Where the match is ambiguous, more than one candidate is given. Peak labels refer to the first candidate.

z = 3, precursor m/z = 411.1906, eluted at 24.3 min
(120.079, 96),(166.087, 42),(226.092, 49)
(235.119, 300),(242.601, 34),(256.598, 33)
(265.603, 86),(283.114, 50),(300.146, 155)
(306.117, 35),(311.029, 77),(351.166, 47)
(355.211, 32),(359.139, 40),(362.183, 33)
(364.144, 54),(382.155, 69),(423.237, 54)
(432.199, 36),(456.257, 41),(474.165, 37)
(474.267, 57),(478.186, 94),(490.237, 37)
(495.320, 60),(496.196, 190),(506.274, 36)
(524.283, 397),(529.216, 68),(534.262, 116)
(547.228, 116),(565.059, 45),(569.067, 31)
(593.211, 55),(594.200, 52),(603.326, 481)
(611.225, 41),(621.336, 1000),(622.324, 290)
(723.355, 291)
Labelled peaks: 120.079 = imm F; 166.087 = y1; 235.119 = b2; 306.117 = b5^2+; 355.211 = internal PTR; 359.139 = internal PM[Oxidation]N; 364.144 = b3-H2O; 382.155 = b3; 423.237 = y3; 432.199 = b4-CH4SO; 456.257 = internal PTRT; 474.165 = internal PM[Oxidation]ND; 478.186 = b4-H2O; 496.196 = b4; 506.274 = y4-H2O; 524.283 = y4; 547.228 = b5-CH4SO; 593.211 = b5-H2O; 594.200 = b5-NH3; 603.326 = y5-H2O; 611.225 = b5; 621.336 = y5
Top hit: HPM[Oxidation]NDPTRTF
Certainty: very high
Mods: oxidation on M3
Intensity explained: 68%
Bond coverage: 7 of 9
Protein match: Glycosylated lysosomal membrane protein (GLMP, Q8WWB7)
Species: Homo sapiens

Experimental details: In terms of species, the sample is from Homo sapiens. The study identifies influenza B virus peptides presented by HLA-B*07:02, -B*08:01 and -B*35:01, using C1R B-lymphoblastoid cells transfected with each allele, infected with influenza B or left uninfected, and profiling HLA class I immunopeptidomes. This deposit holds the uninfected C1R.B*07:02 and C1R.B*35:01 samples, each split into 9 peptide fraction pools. Conditions of this sample: strain: C1R.B*35:01; material: B-lymphoblastoid cells; genotype: transfected with HLA-B*35:01; treatment: uninfected; extract: HLA class I peptides immunopurified with W6/32 antibody; fraction: pool 2. Which protease was used? None; the peptides were measured undigested. Acquisition instrument: Q Exactive.